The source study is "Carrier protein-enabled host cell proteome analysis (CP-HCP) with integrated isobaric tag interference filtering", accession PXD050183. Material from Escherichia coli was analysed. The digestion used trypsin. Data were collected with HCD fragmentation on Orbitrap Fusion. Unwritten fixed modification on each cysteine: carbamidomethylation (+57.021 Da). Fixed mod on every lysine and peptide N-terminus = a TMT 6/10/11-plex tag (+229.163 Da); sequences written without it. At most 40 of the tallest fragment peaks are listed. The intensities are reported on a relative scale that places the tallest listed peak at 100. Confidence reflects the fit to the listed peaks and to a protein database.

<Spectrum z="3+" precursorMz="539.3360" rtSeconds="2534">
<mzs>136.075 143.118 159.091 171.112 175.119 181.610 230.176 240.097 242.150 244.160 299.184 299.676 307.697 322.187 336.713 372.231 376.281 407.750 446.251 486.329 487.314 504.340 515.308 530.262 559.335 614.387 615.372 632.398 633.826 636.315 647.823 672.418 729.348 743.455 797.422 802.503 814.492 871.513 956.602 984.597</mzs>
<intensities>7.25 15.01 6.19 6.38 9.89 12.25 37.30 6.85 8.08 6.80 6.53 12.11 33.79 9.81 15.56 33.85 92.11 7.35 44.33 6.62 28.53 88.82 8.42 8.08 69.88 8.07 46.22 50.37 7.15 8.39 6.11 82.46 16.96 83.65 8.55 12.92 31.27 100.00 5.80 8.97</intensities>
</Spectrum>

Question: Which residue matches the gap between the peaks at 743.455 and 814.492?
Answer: The residue matching the gap of 71.037 is alanine (A), residue mass 71.037.

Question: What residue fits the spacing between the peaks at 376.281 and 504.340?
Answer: Taking the difference yields 128.059, in agreement with glutamine (Q), residue mass 128.059.

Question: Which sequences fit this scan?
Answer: TDILAAGLQQK
Certainty: 0.99

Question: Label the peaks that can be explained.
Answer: 376.28 is y1 | 504.34 is y2 | 632.40 is y3 | 802.50 is y5 | 446.25 is b2 | 559.34 is b3 | 672.42 is b4 | 743.46 is b5 | 814.49 is b6 | 871.51 is b7 | 984.60 is b8 | 486.33 is y2-H2O | 487.31 is y2-NH3 | 244.16 is y2-NH3++ | 614.39 is y3-H2O | 615.37 is y3-NH3 | 956.60 is a8 | 143.12 is internal GL-CO | 171.11 is internal GL | 242.15 is internal LQ